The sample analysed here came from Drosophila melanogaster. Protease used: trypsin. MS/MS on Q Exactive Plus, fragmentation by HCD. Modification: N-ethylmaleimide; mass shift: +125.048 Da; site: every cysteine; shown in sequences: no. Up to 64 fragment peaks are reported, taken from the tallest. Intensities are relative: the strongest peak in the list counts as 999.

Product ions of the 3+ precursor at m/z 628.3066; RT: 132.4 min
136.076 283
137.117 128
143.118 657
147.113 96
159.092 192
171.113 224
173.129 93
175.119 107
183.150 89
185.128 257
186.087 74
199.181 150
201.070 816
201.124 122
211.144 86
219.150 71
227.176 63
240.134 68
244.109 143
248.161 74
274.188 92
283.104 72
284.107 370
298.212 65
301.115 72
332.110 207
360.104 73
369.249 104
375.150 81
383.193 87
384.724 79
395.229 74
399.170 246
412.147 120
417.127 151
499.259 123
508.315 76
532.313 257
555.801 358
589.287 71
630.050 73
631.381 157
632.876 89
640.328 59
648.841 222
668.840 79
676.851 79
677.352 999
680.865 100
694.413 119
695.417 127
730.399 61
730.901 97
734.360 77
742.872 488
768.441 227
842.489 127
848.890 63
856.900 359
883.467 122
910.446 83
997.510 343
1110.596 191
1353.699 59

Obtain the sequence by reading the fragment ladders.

Precursor neutral mass is 1881.898 Da (m/z 628.3066, charge state 3+).

Stepping through the y ions from the C-terminus, beginning from water plus a proton (19.018):
y1 185.128: +166.110 = R(+10.01)
y2 298.212: +113.084 = L/I
y3 369.249: +71.037 = A
y4 532.313: +163.064 = Y
y5 631.381: +99.068 = V
y6 768.441: +137.060 = H
y7 883.467: +115.026 = D
y8 997.510: +114.043 = N
y9 1110.596: +113.086 = L/I
y11 1353.699: +243.103 = possibly D + K, or D + Q, or E + N, or G + W
MH+ exceeds the last y ion by 529.21, corresponding to an unresolved gap

The b-ion series, read from the N-terminus, with a start of 1.007 (one proton):
b2 171.113: +170.106 = possibly A + V, or G + L/I
b3 399.170: +228.057 = C(+125.05)

b 399.170 plus y 1353.699 differs from the neutral mass plus two protons by 131.04 = M

Putting the steps together: [170.106 Da]CM[243.103 Da]LNDHVYALR[+10.0083]. This is not a full sequence. Leu and Ile weigh the same, so both are written L.

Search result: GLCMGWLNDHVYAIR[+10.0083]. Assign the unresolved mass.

GL accounts for the 170.106 gap (calc. 170.106).
GW accounts for the 243.103 gap (calc. 243.101).
The whole peptide comes to 1881.889 Da, against 1881.898 measured.

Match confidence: very high
Fragment ions:
- 185.128: y(1)
- 298.212: y(2)
- 369.249: y(3)
- 532.313: y(4)
- 631.381: y(5)
- 768.441: y(6)
- 384.724: y(6)++
- 883.467: y(7)
- 997.510: y(8)
- 499.259: y(8)++
- 1110.596: y(9)
- 555.801: y(9)++
- 648.841: y(10)++
- 1353.699: y(11)
- 677.352: y(11)++
- 742.872: y(12)++
- 856.900: y(13)++
- 171.113: b(2)
- 399.170: b(3)
- 640.328: y(10)-NH3++
- 668.840: y(11)-NH3++
- 734.360: y(12)-NH3++
- 143.118: a(2)
- 244.109: internal GW
- 332.110: internal CM-CO
- 360.104: internal CM
- 375.150: internal MGW
- 417.127: internal CMG
- 136.076: immonium Y
- 159.092: immonium W